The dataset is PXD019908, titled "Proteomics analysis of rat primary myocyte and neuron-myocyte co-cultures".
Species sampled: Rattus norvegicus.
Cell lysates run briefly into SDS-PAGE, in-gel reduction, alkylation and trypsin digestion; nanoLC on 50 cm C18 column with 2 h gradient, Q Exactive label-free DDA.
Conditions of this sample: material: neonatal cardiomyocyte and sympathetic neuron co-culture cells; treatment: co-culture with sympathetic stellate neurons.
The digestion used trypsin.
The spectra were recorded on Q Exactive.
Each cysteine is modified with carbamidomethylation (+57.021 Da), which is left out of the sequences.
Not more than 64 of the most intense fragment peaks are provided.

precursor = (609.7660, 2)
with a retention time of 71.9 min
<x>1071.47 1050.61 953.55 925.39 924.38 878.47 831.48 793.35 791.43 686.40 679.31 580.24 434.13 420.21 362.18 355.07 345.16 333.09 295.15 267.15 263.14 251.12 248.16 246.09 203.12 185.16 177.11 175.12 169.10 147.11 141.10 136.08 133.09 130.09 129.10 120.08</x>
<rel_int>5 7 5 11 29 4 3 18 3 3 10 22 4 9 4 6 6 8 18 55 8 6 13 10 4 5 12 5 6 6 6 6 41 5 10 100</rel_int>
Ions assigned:
147.11	y1+ +K
248.16	y2+ +T
420.21	y4+ +GD
580.24	y5+ +C
679.31	y6+ +V
793.35	y7+ +N
1071.47	y9+ +FM
295.15	b2+ +FF
129.10	y1-H2O+
130.09	y1-NH3+
267.15	a2+
246.09	int MN
333.09	int CGD
434.13	int CGDT
120.08	imm F
Call: FFMNVCGDTK (99%)
Chemical formula: C53H79N13O16S2 | Theoretical neutral mass: 1217.5209 Da | Precursor error: -2.8 ppm | Bond coverage: 8 of 9 | From protein: Cation-independent mannose-6-phosphate receptor (Igf2r, G3V824) | Taxon: Rattus norvegicus | Precursor neutral mass: 1217.517 Da | Residues whose order the peaks leave open: G7-D8